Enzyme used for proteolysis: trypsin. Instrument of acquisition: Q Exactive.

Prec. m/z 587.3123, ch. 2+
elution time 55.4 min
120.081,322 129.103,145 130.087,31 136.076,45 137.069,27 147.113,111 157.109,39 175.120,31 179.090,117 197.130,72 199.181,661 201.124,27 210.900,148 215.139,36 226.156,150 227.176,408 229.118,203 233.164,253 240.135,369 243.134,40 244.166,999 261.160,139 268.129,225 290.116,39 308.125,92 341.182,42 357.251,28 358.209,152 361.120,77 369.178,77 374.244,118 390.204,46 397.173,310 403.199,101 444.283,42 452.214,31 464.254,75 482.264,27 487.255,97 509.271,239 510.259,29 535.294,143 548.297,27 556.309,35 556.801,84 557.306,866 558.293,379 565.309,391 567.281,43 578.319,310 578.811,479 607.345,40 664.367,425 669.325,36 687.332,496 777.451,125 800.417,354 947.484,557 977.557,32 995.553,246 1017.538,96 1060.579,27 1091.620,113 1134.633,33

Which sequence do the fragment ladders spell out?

The precursor at m/z 587.3123 with charge 2+ has a neutral mass of 1172.610 Da.

y fragments, read from the C-terminus, starting with one water and one proton (19.018):
y1 147.113: +128.095 = K
y2 244.166: +97.053 = P
y3 357.251: +113.085 = L/I
y4 444.283: +87.032 = S
y5 607.345: +163.062 = Y
y6 664.367: +57.022 = G
y7 777.451: +113.084 = L/I
What is left from the last y ion to MH+: 396.17 = an unread stretch

We read the b series from the N-terminus, starting from a proton (1.007):
b ion 268.129: +267.122 = an unread stretch
b ion 397.173: +129.044 = E
b ion 510.259: +113.086 = L/I
b ion 567.281: +57.022 = G

From these steps alone: <gap 267.122>ELGYSLPK. Mass does not tell L from I, so L stands for either.

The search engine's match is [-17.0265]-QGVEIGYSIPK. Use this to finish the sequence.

- [-17.0265]-QGV: calculated 267.122, observed 267.122
Whole peptide: calculated 1172.608 Da, measured 1172.610.

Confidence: 0.99
What each peak is: 147.11 (y1), 244.17 (y2), 357.25 (y3), 444.28 (y4), 607.35 (y5), 664.37 (y6), 777.45 (y7), 268.13 (b3), 397.17 (b4), 510.26 (b5), 567.28 (b6), 129.10 (y1-H2O), 130.09 (y1-NH3), 226.16 (y2-H2O), 240.14 (a3), 369.18 (a4), 482.26 (a5), 290.12 (int GYS-H2O), 308.13 (int GYS), 136.08 (immonium Y)